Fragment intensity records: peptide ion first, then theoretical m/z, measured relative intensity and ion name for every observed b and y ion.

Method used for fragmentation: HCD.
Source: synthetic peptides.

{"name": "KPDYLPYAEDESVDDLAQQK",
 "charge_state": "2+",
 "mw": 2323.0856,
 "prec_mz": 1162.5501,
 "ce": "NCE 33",
 "mz_array": [1737.749, 1707.771, 1447.655, 1376.618, 1321.595, 1247.575, 1132.548, 1077.525, 948.483, 916.473, 817.405, 702.378, 617.329, 596.780, 587.351, 504.245, 474.267, 403.230, 341.182, 275.171, 226.155, 147.113],
 "intensity_array": [8, 62, 11, 13, 7, 8, 11, 9, 19, 12, 19, 16, 100, 8, 31, 23, 36, 16, 19, 11, 41, 7],
 "label": ["b15", "y15", "y13", "y12", "b11", "y11", "y10", "b9", "b8", "y8", "y7", "y6", "b5", "b10++", "y5", "b4", "y4", "y3", "b3", "y2", "b2", "y1"]}

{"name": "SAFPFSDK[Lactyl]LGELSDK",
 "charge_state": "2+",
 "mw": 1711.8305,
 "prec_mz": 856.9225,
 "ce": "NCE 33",
 "mz_array": [1407.700, 1310.647, 1163.579, 1076.547, 961.520, 777.888, 761.404, 704.354, 655.827, 648.320, 591.298, 462.256, 349.172, 306.145, 262.140, 159.076, 147.113],
 "intensity_array": [86, 50, 100, 27, 46, 15, 48, 78, 3, 83, 13, 34, 41, 19, 23, 30, 31],
 "label": ["y12", "y11", "y10", "y9", "y8", "y13++", "y7", "y12++", "y11++", "y6", "y5", "y4", "y3", "b3", "y2", "b2", "y1"]}

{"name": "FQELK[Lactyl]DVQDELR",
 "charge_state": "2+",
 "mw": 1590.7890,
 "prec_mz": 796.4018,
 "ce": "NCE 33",
 "mz_array": [1444.728, 1316.669, 1187.627, 1074.543, 874.427, 833.404, 759.400, 718.377, 660.331, 537.775, 532.273, 518.261, 417.246, 405.177, 288.203, 276.134, 175.119],
 "intensity_array": [1, 95, 66, 84, 100, 3, 52, 2, 30, 2, 14, 7, 31, 49, 23, 82, 21],
 "label": ["y11", "y10", "y9", "y8", "y7", "b6", "y6", "b5", "y5", "y8++", "y4", "b4", "y3", "b3", "y2", "b2", "y1"]}

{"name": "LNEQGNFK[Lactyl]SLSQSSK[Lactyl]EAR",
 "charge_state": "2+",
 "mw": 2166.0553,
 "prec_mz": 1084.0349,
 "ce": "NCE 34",
 "mz_array": [1682.834, 1625.813, 1511.770, 1364.702, 1164.585, 1077.553, 964.469, 877.437, 749.379, 662.347, 575.315, 375.199, 357.177, 246.156, 228.134, 175.119],
 "intensity_array": [25, 8, 23, 46, 100, 31, 58, 16, 18, 8, 12, 6, 12, 17, 18, 21],
 "label": ["y14", "y13", "y12", "y11", "y10", "y9", "y8", "y7", "y6", "y5", "y4", "y3", "b3", "y2", "b2", "y1"]}

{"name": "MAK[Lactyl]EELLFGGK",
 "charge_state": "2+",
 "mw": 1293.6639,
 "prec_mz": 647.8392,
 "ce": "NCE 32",
 "mz_array": [1163.631, 1092.594, 892.477, 887.454, 763.435, 661.286, 634.392, 582.319, 546.800, 532.244, 521.308, 444.231, 408.224, 403.201, 387.689, 382.221, 261.158, 261.156, 204.134, 203.085, 147.113],
 "intensity_array": [13, 65, 95, 7, 41, 6, 26, 23, 26, 1, 22, 1, 51, 61, 3, 1, 100, 100, 15, 38, 63],
 "label": ["y10", "y9", "y8", "b7", "y7", "b5", "y6", "y10++", "y9++", "b4", "y5", "b7++", "y4", "b3", "b6++", "y7++", "y5++", "y3", "y2", "b2", "y1"]}

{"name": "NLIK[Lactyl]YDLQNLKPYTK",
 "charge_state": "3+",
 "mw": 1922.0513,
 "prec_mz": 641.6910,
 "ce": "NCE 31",
 "mz_array": [1582.848, 1382.731, 1219.668, 1104.641, 1060.567, 991.557, 932.509, 863.499, 848.469, 791.927, 756.925, 749.456, 708.398, 704.398, 691.869, 644.351, 636.372, 610.338, 552.824, 541.334, 530.787, 508.277, 496.282, 432.253, 411.224, 410.216, 375.231, 341.218, 254.642, 248.160, 228.134, 147.113],
 "intensity_array": [1, 15, 17, 7, 7, 8, 2, 21, 23, 45, 1, 8, 1, 1, 32, 1, 22, 14, 7, 3, 1, 100, 8, 8, 8, 2, 4, 55, 1, 24, 89, 32],
 "label": ["y12", "y11", "y10", "y9", "b8", "y8", "b7", "y7", "y13++", "y12++", "b12++", "y6", "b11++", "b5", "y11++", "b10++", "y5", "y10++", "y9++", "b4", "b8++", "y4", "y8++", "y7++", "y3", "b6++", "y6++", "b3", "y4++", "y2", "b2", "y1"]}

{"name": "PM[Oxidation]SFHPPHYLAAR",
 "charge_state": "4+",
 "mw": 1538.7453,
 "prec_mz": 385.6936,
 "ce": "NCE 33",
 "mz_array": [924.505, 827.452, 730.399, 616.255, 593.341, 479.196, 474.213, 462.756, 430.277, 414.230, 365.703, 357.157, 332.127, 317.193, 308.631, 246.156, 245.095, 175.119],
 "intensity_array": [7, 14, 14, 21, 41, 7, 8, 17, 50, 16, 26, 4, 13, 60, 4, 9, 14, 100],
 "label": ["y8", "y7", "y6", "b5", "y5", "b4", "b8++", "y8++", "y4", "y7++", "y6++", "b6++", "b3", "y3", "b5++", "y2", "b2", "y1"]}

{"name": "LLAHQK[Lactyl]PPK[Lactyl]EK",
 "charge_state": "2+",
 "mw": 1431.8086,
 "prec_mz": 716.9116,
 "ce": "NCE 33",
 "mz_array": [1286.710, 1206.648, 1157.668, 1135.611, 998.552, 957.552, 870.493, 860.499, 763.446, 670.377, 660.370, 603.828, 573.324, 568.309, 563.330, 476.271, 435.271, 430.753, 276.155, 227.175, 147.113],
 "intensity_array": [3, 11, 4, 9, 12, 2, 24, 2, 34, 100, 9, 20, 13, 36, 17, 8, 10, 2, 9, 13, 9],
 "label": ["b10", "y9", "b9", "y8", "y7", "b8", "y6", "b7", "b6", "y5", "y10++", "y9++", "y4", "y8++", "b5", "y3", "b4", "b7++", "y2", "b2", "y1"]}

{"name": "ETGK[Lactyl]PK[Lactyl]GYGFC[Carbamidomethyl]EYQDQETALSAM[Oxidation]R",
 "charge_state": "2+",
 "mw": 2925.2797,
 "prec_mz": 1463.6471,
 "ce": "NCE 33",
 "mz_array": [1022.494, 664.345, 593.308, 480.223, 393.191, 175.119],
 "intensity_array": [62, 69, 68, 100, 58, 82],
 "label": ["y9", "y6", "y5", "y4", "y3", "y1"]}

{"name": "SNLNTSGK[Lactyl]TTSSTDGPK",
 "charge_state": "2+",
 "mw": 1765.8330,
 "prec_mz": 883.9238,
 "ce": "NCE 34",
 "mz_array": [1452.681, 1338.638, 1237.591, 1150.559, 1093.537, 893.421, 792.373, 691.326, 416.214, 315.166, 301.187, 244.166, 202.082, 147.113],
 "intensity_array": [16, 16, 31, 51, 28, 72, 21, 24, 17, 15, 69, 12, 100, 15],
 "label": ["y14", "y13", "y12", "y11", "y10", "y9", "y8", "y7", "y4", "b3", "y3", "y2", "b2", "y1"]}

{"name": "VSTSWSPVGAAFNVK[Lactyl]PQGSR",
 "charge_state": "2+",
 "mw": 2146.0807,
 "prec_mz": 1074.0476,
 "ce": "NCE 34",
 "mz_array": [1586.828, 1499.797, 1402.744, 1303.675, 1246.654, 1175.617, 1104.580, 957.511, 843.468, 744.400, 544.284, 319.172, 262.151, 187.108, 175.119],
 "intensity_array": [37, 100, 5, 48, 13, 26, 22, 17, 8, 31, 60, 5, 4, 5, 27],
 "label": ["y15", "y14", "y13", "y12", "y11", "y10", "y9", "y8", "y7", "y6", "y5", "y3", "y2", "b2", "y1"]}

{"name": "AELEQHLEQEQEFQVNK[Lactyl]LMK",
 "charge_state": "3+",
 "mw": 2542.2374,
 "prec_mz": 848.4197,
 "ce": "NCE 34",
 "mz_array": [1207.559, 1079.592, 950.458, 932.523, 804.465, 705.396, 443.214, 391.237, 278.153, 201.087, 147.113],
 "intensity_array": [57, 37, 61, 60, 69, 40, 100, 37, 30, 71, 95],
 "label": ["b10", "y8", "b8", "y7", "y6", "y5", "b4", "y3", "y2", "b2", "y1"]}